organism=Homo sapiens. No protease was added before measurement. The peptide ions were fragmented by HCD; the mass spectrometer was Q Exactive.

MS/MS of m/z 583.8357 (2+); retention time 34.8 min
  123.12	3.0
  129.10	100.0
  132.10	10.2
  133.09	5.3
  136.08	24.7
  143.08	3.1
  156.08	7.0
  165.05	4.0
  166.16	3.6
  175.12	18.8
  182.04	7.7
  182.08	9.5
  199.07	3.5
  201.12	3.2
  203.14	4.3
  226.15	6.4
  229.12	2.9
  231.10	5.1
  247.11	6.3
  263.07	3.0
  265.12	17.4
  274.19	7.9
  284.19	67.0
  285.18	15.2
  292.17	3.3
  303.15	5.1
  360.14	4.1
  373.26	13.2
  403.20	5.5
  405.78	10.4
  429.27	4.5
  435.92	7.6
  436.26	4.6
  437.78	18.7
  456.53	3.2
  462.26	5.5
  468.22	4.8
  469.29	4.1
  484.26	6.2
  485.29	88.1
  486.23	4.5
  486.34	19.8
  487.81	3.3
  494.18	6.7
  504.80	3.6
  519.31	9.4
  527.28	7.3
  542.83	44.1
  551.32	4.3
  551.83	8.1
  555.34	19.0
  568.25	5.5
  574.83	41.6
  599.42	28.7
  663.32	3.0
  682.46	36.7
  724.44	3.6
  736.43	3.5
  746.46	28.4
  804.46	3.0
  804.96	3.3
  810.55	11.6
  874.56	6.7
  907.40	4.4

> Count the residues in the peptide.
It contains 9 residues.

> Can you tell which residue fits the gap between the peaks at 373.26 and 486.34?
The residue matching the gap of 113.08 is leucine or isoleucine (L/I), residue mass 113.08.

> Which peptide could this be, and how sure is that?
- EYKM(+15.99)ILVVR	firm

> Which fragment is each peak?
136.08 [Imm-Y]; 175.12 [y1]; 265.12 [a2]; 274.19 [y2]; 373.26 [y3]; 403.20 [b3-H2O]; 405.78 [y7-CH4SO^2]; 429.27 [y7-NH3^2]; 437.78 [y7^2]; 486.34 [y4]; 519.31 [y8^2]; 551.83 [precursor-CH4SO^2]; 574.83 [precursor-H2O^2]; 599.42 [y5]; 663.32 [b5-H2O]; 682.46 [y6-CH4SO]; 746.46 [y6]; 810.55 [y7-CH4SO]; 874.56 [y7]